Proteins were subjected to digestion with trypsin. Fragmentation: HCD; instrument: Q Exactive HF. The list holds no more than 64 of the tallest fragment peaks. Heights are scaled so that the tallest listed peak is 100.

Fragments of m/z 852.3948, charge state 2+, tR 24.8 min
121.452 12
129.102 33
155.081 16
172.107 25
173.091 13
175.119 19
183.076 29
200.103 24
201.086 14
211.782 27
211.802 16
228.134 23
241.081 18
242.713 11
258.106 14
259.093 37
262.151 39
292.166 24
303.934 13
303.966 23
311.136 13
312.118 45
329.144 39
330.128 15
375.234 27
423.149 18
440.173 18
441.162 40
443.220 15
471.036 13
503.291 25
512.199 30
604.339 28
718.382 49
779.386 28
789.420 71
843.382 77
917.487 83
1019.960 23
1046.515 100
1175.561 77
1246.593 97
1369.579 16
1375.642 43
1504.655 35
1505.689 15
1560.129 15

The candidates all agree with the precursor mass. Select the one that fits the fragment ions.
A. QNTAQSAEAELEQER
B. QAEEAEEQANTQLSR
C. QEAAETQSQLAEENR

Candidate B.

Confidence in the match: very strong, 99%
Peak annotations: 1046.52 is y9; 1246.59 is y11; 1175.56 is y10; 843.38 is p-H2O(2+); 789.42 is y7; 718.38 is y6; 312.12 is b3-NH3; 1375.64 is y12; 441.16 is b4-NH3; 329.14 is b3; 262.15 is y2; 259.09 is internal EE; 512.20 is b5-NH3; 183.08 is b2-NH3; 604.34 is y5; 375.23 is y3; 172.11 is a2; 503.29 is y4; 200.10 is b2; 175.12 is y1; 440.17 is b4-H2O; 241.08 is internal EE-H2O; 330.13 is internal AEE; 201.09 is internal AE; 258.11 is internal EQ; 311.14 is b3-H2O; 173.09 is internal AE-CO